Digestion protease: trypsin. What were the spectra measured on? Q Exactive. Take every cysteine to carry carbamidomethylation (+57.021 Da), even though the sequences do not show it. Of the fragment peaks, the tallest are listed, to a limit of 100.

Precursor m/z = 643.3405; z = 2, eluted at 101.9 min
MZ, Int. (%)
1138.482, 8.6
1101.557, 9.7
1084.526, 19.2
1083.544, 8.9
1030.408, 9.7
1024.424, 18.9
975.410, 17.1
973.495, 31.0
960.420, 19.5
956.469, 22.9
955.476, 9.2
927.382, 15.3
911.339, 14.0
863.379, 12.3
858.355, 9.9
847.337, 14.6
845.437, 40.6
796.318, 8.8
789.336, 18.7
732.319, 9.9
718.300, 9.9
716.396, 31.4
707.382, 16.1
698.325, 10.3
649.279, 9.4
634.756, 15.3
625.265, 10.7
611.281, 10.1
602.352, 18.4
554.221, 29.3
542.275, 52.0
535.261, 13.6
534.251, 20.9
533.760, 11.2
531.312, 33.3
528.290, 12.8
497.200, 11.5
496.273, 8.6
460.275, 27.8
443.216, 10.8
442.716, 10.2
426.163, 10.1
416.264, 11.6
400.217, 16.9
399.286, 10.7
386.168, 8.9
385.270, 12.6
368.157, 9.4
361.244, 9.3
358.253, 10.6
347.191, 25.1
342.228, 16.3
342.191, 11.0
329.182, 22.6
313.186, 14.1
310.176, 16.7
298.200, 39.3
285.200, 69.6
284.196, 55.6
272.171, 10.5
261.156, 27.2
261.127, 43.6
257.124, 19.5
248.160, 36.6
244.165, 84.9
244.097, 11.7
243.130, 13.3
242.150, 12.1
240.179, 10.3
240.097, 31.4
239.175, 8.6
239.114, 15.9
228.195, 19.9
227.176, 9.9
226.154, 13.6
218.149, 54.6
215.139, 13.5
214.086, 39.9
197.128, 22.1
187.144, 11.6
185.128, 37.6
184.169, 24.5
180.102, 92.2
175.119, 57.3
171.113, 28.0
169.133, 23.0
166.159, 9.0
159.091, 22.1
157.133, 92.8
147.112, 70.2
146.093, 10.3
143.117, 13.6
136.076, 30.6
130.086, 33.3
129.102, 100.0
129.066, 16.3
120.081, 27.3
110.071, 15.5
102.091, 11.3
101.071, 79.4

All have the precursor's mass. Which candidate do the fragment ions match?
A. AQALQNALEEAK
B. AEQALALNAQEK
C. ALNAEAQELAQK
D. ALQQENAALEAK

D = ALQQENAALEAK. Matched b and y ions stand at 3 for A, 1 for B, 4 for C and 12 for D.

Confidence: 99%
Annotated peaks: [(129.102, "y1-H2O"), (157.133, "a2"), (101.071, "imm Q"), (147.112, "y1"), (218.149, "y2"), (542.275, "y10-H2O 2+"), (845.437, "y8"), (185.128, "b2"), (531.312, "y5"), (130.086, "y1-NH3"), (716.396, "y7"), (973.495, "y9"), (460.275, "y4"), (347.191, "y3"), (956.469, "y9-NH3"), (329.182, "y3-H2O"), (257.124, "int. NAA"), (1084.526, "y10-NH3"), (602.352, "y6"), (313.186, "b3"), (1101.557, "y10"), (368.157, "int. QQE-H2O"), (955.476, "y9-H2O"), (1083.544, "y10-H2O"), (386.168, "int. QQE")]
Likely co-fragmented peptide: LM(+15.99)LDM(+15.99)DGTDNK, 2+, precursor 642.78. Ions: b2 261.127, y2 261.156, y5 534.251, y6 649.279, y7 796.318, y8 911.339, y9 1024.424